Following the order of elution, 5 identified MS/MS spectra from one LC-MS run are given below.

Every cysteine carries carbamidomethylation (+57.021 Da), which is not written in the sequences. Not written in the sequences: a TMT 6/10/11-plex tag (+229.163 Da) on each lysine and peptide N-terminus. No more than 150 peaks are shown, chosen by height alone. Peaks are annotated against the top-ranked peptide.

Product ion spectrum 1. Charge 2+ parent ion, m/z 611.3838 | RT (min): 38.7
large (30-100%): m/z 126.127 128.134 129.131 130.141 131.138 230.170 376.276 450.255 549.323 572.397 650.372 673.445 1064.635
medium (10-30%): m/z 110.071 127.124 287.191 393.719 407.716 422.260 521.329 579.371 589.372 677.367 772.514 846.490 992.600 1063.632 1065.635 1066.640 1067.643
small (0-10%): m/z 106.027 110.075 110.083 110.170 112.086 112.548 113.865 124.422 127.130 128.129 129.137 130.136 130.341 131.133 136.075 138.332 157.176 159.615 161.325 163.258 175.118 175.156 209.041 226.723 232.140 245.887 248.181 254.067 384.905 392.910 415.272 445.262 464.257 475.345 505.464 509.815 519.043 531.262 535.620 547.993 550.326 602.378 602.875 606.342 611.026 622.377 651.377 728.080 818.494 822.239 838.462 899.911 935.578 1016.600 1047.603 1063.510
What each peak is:
mz,ion
129.131,reporter
131.138,reporter
572.397,y3
126.127,reporter
128.134,reporter
230.170,tag ion
650.372,b4
376.276,y1
130.141,reporter
450.255,b2
673.445,y4
549.323,b3
127.124,reporter
422.260,a2
287.191,b1
521.329,a3
846.490,b6
772.514,y5
935.578,y6
818.494,a6
136.075,imm. Y
622.377,a4
129.137,reporter
602.875,precursor-NH3^2
130.136,reporter
475.345,y2
127.130,reporter
651.377,b4 13C
602.378,precursor-H2O^2
131.133,reporter
128.129,reporter
550.326,b3 13C
Assignment: GYVTPVK (99%)
Mods: only the fixed ones
Molecular formula: C52[13C]8H98N10[15N]2O14
Error: -0.3 ppm
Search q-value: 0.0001
Observed mass: 1220.753 Da

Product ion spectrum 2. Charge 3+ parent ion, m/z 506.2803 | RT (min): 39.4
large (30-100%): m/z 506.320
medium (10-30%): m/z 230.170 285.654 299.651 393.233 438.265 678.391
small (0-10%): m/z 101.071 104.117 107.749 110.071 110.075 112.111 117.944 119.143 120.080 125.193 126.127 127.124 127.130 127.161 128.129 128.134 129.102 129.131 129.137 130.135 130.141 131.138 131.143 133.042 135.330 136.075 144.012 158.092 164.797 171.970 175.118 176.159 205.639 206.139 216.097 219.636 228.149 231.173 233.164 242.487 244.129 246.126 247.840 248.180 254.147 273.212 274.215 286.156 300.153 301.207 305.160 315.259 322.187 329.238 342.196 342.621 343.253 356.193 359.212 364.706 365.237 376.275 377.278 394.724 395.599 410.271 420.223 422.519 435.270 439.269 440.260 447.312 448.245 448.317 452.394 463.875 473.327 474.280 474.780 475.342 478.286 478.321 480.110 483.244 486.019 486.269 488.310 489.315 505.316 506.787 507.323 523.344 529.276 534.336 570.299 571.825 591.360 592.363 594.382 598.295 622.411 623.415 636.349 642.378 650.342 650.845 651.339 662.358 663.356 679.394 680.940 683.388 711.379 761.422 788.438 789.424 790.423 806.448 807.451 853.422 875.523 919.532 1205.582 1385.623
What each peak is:
mz,ion
438.265,b2
678.391,y6
299.651,b3^2
230.170,tag ion
806.448,y7
129.131,reporter
131.138,reporter
598.295,b3
133.042,imm. C(cam)
789.424,y7-NH3
110.071,imm. H
126.127,reporter
128.134,reporter
301.207,b1
175.118,y1
591.360,y5
130.141,reporter
679.394,y6 13C
711.379,b4
127.124,reporter
410.271,a2
919.532,y8
435.270,y3
219.636,b2^2
120.080,imm. F
807.451,y7 13C
273.212,a1
790.423,y7-NH3 13C
305.160,y2-NH3
420.223,b5^2
131.143,reporter
231.173,tag ion 13C
683.388,a4
570.299,a3
300.153,b3^2 13C
394.724,y7-H2O^2
439.269,b2 13C
158.092,y1-NH3
129.137,reporter
127.130,reporter
130.135,reporter
592.363,y5 13C
101.071,imm. Q
788.438,y7-H2O
322.187,y2
483.244,b7-H2O^2
244.129,internal SGV
534.336,y4
356.193,b4^2
274.215,a1 13C
216.097,internal QS
128.129,reporter
Assignment: AHCLQSGVLFR (99%)
Mods: only the fixed ones
Molecular formula: C64[13C]4H110N19[15N]O17S
Error: +0.5 ppm
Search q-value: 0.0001
Observed mass: 1515.819 Da

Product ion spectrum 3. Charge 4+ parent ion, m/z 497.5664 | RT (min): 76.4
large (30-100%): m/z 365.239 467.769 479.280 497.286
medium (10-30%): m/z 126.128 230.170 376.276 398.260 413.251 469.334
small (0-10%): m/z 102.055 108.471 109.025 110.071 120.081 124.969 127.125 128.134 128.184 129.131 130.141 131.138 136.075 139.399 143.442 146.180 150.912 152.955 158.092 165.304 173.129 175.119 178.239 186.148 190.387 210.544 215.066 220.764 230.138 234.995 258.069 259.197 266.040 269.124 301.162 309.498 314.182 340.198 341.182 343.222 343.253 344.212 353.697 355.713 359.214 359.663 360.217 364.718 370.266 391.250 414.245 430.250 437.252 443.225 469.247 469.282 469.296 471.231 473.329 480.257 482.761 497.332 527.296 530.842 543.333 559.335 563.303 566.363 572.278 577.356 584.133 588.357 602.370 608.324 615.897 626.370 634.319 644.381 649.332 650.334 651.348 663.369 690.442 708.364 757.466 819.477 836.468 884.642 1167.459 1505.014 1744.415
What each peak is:
mz,ion
230.170,tag ion
126.128,reporter
376.276,y1
131.138,reporter
129.131,reporter
128.134,reporter
566.363,y6^2
127.125,reporter
602.370,y3
644.381,b4
615.897,y7^2
626.370,b4-H2O
530.842,y5^2
757.466,b5
130.141,reporter
543.333,b3
430.250,b2
102.055,imm. E
Assignment: AEITLVATKPEK (90%)
Mods: only the fixed ones
Molecular formula: C82[13C]12H162N17[15N]3O25
Error: +1.6 ppm
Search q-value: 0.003
Observed mass: 1986.236 Da

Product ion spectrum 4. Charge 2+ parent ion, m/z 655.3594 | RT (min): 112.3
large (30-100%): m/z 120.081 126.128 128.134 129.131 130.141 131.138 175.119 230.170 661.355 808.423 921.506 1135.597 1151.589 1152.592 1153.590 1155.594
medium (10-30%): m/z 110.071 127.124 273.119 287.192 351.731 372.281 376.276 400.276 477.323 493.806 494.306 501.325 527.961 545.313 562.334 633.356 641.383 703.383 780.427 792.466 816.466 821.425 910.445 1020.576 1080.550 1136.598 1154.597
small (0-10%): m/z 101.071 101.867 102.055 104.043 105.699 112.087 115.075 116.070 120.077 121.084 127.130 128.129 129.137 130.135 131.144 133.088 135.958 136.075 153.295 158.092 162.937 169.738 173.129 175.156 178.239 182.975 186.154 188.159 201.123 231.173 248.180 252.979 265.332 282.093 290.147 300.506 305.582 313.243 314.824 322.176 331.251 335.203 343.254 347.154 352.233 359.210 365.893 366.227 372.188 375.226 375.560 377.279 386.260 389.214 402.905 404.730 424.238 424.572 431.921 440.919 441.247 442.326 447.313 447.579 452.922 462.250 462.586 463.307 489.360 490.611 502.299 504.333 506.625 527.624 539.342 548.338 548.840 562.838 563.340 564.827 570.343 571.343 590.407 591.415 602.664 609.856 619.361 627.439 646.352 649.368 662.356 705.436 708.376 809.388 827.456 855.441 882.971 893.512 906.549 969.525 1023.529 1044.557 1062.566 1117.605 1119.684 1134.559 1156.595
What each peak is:
mz,ion
129.131,reporter
230.170,tag ion
175.119,y1
131.138,reporter
128.134,reporter
126.128,reporter
808.423,b5
1135.597,b8
921.506,b6
120.081,imm. F
661.355,b4
130.141,reporter
910.445,y7
780.427,a5
633.356,a4
287.192,b1
400.276,b2
1020.576,b7
372.281,a2
273.119,y2-NH3
127.124,reporter
501.325,b3
1136.598,b8 13C
893.512,a6
1023.529,y8
290.147,y2
646.352,precursor-H2O^2
158.092,y1-NH3
502.299,y4
130.135,reporter
112.087,imm. R-NH3
128.129,reporter
127.130,reporter
129.137,reporter
131.144,reporter
649.368,y5
372.188,y3-NH3
662.356,b4 13C
231.173,tag ion 13C
389.214,y3
121.084,imm. F 13C
Assignment: GITCFLVDR (99%)
Mods: only the fixed ones
Molecular formula: C55[13C]4H97N14[15N]O16S
Error: -1.6 ppm
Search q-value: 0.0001
Observed mass: 1308.704 Da

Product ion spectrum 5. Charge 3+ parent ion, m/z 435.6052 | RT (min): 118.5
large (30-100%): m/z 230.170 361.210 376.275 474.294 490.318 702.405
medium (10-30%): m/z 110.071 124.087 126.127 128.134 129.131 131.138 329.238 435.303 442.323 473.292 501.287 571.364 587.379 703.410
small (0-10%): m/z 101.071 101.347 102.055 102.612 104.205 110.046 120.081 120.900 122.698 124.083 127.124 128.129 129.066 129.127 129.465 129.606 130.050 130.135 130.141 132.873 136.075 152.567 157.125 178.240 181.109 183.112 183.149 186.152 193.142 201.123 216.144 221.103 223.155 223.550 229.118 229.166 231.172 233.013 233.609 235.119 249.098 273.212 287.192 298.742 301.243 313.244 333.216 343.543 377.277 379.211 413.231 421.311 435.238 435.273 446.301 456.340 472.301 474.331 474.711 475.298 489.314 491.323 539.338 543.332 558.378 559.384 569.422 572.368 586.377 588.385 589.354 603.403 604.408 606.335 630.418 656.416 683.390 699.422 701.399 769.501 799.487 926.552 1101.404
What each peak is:
mz,ion
702.405,b4
474.294,b2
490.318,y2
230.170,tag ion
376.275,y1
361.210,b1
129.131,reporter
126.127,reporter
128.134,reporter
587.379,b3
473.292,y2-NH3
703.410,b4 13C
131.138,reporter
603.403,y3
201.123,internal LD-CO
475.298,b2 13C
130.141,reporter
127.124,reporter
588.385,b3 13C
333.216,a1
491.323,y2 13C
229.118,internal LD
377.277,y1 13C
446.301,a2
559.384,a3
604.408,y3 13C
701.399,y4-NH3
231.172,tag ion 13C
130.135,reporter
129.127,reporter
586.377,y3-NH3
128.129,reporter
Assignment: MLLDLNK (98%)
Mods: only the fixed ones
Molecular formula: C53[13C]8H107N11[15N]2O15S
Error: -0.1 ppm
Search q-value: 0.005
Observed mass: 1303.794 Da

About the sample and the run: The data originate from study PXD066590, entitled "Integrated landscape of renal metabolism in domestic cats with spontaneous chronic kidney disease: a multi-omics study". Source organism: Felis catus. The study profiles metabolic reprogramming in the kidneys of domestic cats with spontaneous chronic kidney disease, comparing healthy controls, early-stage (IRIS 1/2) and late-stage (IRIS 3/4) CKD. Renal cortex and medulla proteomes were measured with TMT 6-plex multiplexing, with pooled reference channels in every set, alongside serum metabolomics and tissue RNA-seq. The sample: material: kidney medulla. Proteins were proteolysed with trypsin. Data acquired on Orbitrap Fusion Lumos.